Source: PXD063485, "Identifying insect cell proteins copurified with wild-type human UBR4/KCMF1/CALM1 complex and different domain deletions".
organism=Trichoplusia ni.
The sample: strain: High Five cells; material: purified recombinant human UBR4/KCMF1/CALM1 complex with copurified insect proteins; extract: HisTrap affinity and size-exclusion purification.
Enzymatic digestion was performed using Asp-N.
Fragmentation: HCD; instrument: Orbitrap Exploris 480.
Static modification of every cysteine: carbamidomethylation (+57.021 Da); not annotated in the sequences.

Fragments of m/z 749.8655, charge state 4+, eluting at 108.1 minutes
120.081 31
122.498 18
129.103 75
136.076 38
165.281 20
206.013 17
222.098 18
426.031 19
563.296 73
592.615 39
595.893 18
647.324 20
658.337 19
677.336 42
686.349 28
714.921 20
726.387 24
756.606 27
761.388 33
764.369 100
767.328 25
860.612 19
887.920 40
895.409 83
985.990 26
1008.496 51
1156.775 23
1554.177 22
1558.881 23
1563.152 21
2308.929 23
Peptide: DKRAGECTEEEVEKIITIMSNPRQY
Est. probability: 90%
Also possible: -
Mods: only the fixed ones
Molecular formula: C125H206N36O45S2
Theoretical neutral mass: 2995.4379 Da
Mass error: -1.7 ppm
Explained intensity: 44%
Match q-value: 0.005
Protein: Small ribosomal subunit protein uS13 (LOC113493481, A0A2H4WW82)
Residues: 53-77
Fragment annotation: {"y4": 563.30, "y5 +N": 677.34, "y6 +S": 764.37, "y7 +M": 895.41, "y8 +I": 1008.50, "b13++": 767.33, "b15++ +KI": 887.92, "imm. Y": 136.08}